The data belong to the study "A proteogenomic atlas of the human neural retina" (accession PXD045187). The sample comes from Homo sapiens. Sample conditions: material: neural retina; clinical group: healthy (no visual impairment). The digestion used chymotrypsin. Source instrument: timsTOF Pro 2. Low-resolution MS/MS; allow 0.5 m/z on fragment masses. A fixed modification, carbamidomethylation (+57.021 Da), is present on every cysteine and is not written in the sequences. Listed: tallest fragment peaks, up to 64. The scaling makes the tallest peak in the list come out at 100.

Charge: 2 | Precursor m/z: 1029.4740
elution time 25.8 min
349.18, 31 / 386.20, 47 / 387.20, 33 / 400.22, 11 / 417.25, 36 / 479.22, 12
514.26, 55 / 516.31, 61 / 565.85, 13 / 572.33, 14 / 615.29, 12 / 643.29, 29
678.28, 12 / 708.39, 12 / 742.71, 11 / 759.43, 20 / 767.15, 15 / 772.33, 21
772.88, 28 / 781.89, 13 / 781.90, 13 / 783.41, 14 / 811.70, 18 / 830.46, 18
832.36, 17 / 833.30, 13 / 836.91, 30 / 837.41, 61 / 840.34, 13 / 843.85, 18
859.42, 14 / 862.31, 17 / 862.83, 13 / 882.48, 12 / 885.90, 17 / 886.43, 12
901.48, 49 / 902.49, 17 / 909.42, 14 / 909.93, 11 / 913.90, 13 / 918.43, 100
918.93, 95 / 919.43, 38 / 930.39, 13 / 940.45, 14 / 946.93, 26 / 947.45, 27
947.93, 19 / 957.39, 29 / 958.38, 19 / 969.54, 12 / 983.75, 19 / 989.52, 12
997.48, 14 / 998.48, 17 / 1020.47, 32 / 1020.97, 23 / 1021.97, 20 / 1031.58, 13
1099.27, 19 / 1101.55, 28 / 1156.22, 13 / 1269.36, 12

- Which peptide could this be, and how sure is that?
  VM[Oxidation]AVVDKAAEAGGAEEQYGF [0.99]

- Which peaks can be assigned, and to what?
  y3 at 386.20; b4 at 417.25; y4 at 514.26; b5 at 516.31; y5 at 643.29; b7 at 759.43; y6 at 772.33; b8 at 830.46; b9 at 901.48; b9 M+1 at 902.49; b18++ at 918.43; y9 at 957.39; y9 M+1 at 958.38; precursor-H2O++ at 1020.47; b11 at 1101.55

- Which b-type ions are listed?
  b4, b5, b7, b8, b9, b11 and b18.

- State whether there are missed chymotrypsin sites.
  No cut occurred after Y18, so the count is 1.

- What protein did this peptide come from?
  Microtubule-associated protein 1B (MAP1B, P46821), residues 1045 to 1064.

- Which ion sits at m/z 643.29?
  The peak at m/z 643.29 belongs to y5, i.e. the last 5 residues (EQYGF), charge 1+.